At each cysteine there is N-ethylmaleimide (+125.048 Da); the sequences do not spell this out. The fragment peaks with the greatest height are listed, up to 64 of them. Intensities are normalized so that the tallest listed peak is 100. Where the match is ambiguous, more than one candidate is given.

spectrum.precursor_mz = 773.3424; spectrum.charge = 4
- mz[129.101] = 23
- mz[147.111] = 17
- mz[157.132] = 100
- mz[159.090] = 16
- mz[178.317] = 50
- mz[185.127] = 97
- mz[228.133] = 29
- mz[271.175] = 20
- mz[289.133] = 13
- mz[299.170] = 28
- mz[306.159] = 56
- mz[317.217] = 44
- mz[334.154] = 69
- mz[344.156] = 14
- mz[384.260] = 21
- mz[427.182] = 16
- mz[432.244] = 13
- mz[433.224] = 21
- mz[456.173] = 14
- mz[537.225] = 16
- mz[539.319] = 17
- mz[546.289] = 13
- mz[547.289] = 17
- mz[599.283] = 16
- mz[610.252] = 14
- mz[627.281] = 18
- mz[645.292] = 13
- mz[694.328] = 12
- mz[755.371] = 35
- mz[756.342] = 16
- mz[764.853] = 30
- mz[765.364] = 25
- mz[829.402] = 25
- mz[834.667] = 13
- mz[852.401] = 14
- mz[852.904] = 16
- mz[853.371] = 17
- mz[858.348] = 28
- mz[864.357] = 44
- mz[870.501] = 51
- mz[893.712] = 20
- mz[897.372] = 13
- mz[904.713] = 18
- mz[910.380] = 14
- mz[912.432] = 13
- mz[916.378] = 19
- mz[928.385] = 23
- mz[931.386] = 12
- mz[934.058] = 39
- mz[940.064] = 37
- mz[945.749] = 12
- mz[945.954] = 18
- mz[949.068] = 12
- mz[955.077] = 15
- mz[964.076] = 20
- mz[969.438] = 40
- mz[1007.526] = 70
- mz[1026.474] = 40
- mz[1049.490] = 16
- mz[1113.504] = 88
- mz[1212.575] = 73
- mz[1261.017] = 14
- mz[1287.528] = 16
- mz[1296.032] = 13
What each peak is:
129.10: y1-H2O+
147.11: y1+
157.13: a2+
185.13: b2+
228.13: int. AGV
299.17: int. AAGV
317.22: y3+
427.18: y8++
432.24: y4+
537.23: y10++
546.29: y5+
694.33: b14-H2O++
853.37: y8+
893.71: y24+++
945.75: y26+++
1296.03: y23-NH3++
Putative peptide: LAAGVAADVGHCNTPSTCVGYGPENDGLK with an aluminium ion in place of three protons (+23.958 Da) (unlocalised) (prob. 40%)

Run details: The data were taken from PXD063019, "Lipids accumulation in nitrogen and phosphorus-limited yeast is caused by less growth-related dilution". Organisms in this study: Yarrowia lipolytica and Rhodotorula toruloides. Conditions of this sample: strain: IFO0880; material: cells; method: label-free data-dependent acquisition, Orbitrap Fusion Lumos. enzyme=trypsin. The method of fragmentation was HCD.